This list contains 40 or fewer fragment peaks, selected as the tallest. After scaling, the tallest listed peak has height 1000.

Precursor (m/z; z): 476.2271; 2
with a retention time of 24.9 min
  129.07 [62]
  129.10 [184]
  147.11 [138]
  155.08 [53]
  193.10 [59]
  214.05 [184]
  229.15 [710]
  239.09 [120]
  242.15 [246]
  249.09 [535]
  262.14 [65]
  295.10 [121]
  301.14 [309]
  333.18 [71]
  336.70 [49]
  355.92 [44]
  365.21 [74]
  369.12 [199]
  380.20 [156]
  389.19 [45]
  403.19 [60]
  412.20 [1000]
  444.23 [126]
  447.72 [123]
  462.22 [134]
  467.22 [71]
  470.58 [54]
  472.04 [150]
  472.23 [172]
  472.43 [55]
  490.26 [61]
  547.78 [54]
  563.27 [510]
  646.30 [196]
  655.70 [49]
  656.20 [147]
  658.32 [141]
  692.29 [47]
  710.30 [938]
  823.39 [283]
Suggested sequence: GAIM(+15.99)TEADK
Conf.: near certain
PTMs: oxidation on M4 | Chemical formula: C38H66N10O16S | Intensity explained: 64% | Bond coverage: 8 of 8 | Source protein: Protein kinase C and casein kinase substrate in neurons protein 1 (PACSIN1, Q9BY11) | Organism: Homo sapiens | Neutral mass: 950.440 Da | Order not fixed by the main ion series: none
Annotation:
129.07 → b2
129.10 → y1-H2O
147.11 → y1
242.15 → b3
249.09 → internal M(+15.99)T
262.14 → y2
333.18 → y3
380.20 → y7-CH4SO++
389.19 → b4
403.19 → y7-H2O++
412.20 → y7++
444.23 → parent-CH4SO++
447.72 → y8++
462.22 → y4
467.22 → parent-H2O++
563.27 → y5
646.30 → y6-CH4SO
692.29 → y6-H2O
710.30 → y6
823.39 → y7

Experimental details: Species: Homo sapiens. The technique used to fragment the peptides was HCD.